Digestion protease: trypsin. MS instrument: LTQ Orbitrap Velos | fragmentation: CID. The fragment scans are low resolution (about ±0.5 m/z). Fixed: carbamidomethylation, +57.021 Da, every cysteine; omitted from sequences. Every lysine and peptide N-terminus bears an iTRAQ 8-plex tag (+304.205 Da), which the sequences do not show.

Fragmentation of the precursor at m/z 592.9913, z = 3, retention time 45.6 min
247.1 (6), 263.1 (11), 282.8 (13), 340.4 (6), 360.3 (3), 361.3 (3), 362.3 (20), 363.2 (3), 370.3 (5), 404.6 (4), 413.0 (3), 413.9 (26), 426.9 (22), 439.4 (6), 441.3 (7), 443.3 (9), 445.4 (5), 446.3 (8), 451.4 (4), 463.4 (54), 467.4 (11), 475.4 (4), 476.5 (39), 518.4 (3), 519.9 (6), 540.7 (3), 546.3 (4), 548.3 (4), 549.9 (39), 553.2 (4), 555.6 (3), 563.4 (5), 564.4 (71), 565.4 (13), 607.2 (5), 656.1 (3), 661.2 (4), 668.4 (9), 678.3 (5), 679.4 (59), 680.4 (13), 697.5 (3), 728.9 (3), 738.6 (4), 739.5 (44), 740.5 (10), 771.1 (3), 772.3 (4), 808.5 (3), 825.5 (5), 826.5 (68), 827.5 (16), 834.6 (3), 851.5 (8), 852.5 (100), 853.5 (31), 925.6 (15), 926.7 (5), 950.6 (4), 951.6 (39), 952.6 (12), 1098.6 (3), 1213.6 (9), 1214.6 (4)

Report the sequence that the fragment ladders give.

Neutral mass 1775.952 Da (precursor m/z 592.9913, 3+).

From a start of water plus a proton (19.018), the y ions read from the C-terminal end:
y1 451.4: +432.4 = K(+304.21)
y2 564.4: +113.0 = perhaps L/I
y3 679.4: +115.0 = D
y4 826.5: +147.1 = perhaps F, or M(+15.99)
y5 925.6: +99.1 = V
Delta (MH+ - last y): 851.4 = maybe D + K(+304.21), after taking off the terminal +304.21; order not shown

b fragments, read from the N-terminus, starting with one proton (1.007):
b? 668.4: +667.4 = unidentified residues
b? 739.5: +71.1 = A
b? 852.5: +113.0 = L/I
b? 951.6: +99.1 = V
b? 1098.6: +147.0 = perhaps F, or M(+15.99)
b? 1213.6: +115.0 = D
From the end of the b ladder to the whole peptide (MH+, less water): 545.3 = maybe K(+304.21) + L/I; order not shown

Sequence with mass gaps: <gap 667.4>ALV<gap 147.0>D<gap 113.0>K. Read L as L or I.

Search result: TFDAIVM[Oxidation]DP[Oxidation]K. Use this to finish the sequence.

667.4 Da is [iTRAQ8plex]-TFD, whose residues add up to 667.348.
147.0 Da is M[Oxidation], whose residues add up to 147.035.
113.0 Da is P[Oxidation], whose residues add up to 113.048.
The whole peptide comes to 1775.959 Da, against 1775.952 measured.

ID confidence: 90%
Assignments: 282.8 -> y(2)(2+) | 340.4 -> y(3)(2+) | 413.9 -> y(4)(2+) | 426.9 -> b(5)(2+) | 451.4 -> y(1) | 463.4 -> y(5)(2+) | 467.4 -> b(6)-18(2+) | 476.5 -> b(6)(2+) | 519.9 -> y(6)(2+) | 549.9 -> b(7)(2+) | 555.6 -> y(7)(2+) | 564.4 -> y(2) | 565.4 -> y(2) iso1 | 668.4 -> b(3) | 679.4 -> y(3) | 680.4 -> y(3) iso1 | 739.5 -> b(4) | 740.5 -> b(4) iso1 | 808.5 -> y(4)-18 | 826.5 -> y(4) | 827.5 -> y(4) iso1 | 834.6 -> b(5)-18 | 852.5 -> b(5) | 853.5 -> b(5) iso1 | 925.6 -> y(5) | 926.7 -> y(5) iso1 | 951.6 -> b(6) | 952.6 -> b(6) iso1 | 1098.6 -> b(7) | 1213.6 -> b(8) | 1214.6 -> b(8) iso1